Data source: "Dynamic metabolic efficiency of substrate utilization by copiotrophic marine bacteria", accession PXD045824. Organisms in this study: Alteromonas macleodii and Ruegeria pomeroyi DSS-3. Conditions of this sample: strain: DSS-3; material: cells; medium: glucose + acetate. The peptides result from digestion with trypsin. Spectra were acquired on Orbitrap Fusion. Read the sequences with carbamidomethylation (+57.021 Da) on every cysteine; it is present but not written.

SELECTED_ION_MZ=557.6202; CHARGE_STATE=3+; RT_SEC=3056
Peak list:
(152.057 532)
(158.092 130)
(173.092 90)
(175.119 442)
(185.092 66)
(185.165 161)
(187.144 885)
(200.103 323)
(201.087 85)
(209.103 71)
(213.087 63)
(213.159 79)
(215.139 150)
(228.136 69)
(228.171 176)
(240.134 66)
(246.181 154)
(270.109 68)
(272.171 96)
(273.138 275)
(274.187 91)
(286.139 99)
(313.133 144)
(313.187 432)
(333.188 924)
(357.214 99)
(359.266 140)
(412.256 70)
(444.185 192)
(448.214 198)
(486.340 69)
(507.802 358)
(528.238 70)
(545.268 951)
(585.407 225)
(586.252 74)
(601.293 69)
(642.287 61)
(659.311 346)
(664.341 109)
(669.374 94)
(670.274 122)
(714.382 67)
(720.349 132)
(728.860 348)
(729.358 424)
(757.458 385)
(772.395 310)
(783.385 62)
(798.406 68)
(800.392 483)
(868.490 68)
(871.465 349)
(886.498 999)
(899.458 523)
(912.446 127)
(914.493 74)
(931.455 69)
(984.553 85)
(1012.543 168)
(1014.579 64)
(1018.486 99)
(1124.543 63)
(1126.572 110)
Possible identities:
1. TIENRDAVLNPDGTR - firm
Share of listed intensity explained: 57%
Backbone bonds with an ion: 10 of 14
Taxon: Ruegeria pomeroyi
Marked peaks: y(1)-NH3 158.092, y(1) 175.119, internal PD-CO 185.092, internal VL-CO 185.165, a(2) 187.144, internal PD 213.087, internal VL 213.159, b(2) 215.139, internal LN 228.136, internal PDG 270.109, y(5)^2+ 273.138, internal DAV 286.139, y(3) 333.188, y(4) 448.214, y(5)-NH3 528.238, y(5) 545.268, y(6)-NH3 642.287, y(6) 659.311, y(12)^2+ 664.341, y(13)-NH3^2+ 720.349, y(13)^2+ 728.860, b(6) 729.358, y(7) 772.395, b(7) 800.392, y(8) 871.465, b(8) 899.458, a(9) 984.553, b(9) 1012.543